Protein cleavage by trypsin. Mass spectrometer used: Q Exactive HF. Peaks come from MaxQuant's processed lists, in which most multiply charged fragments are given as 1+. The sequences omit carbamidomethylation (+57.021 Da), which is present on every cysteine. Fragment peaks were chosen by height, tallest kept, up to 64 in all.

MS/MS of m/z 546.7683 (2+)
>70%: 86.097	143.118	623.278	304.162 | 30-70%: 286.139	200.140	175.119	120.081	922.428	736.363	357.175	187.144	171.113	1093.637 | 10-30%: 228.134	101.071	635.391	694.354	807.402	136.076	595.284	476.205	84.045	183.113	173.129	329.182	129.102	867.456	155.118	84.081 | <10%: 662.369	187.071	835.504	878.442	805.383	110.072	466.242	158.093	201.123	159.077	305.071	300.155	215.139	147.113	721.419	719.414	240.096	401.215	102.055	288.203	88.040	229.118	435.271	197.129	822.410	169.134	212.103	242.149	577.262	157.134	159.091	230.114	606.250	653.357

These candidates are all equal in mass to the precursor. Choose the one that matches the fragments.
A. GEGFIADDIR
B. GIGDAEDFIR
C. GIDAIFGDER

Option C. Counting the matched b and y ions gives 3 for A, 6 for B and 9 for C.

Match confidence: 99%
Identified fragments: 175.119 (y(1)+), 304.162 (y(2)+), 623.278 (y(5)+), 736.363 (y(6)+), 807.402 (y(7)+), 922.428 (y(8)+), 171.113 (b(2)+), 286.139 (b(3)+), 357.175 (b(4)+), 158.093 (y(1)-NH3+), 606.250 (y(5)-NH3+), 143.118 (a(2)+), 329.182 (a(4)+), 159.077 (internal DA-CO), 187.071 (internal DA), 201.123 (internal ID-CO), 229.118 (internal ID), 300.155 (internal IDA), 84.045 (immonium E-H2O), 86.097 (immonium L/I), 88.040 (immonium D), 102.055 (immonium E), 120.081 (immonium F)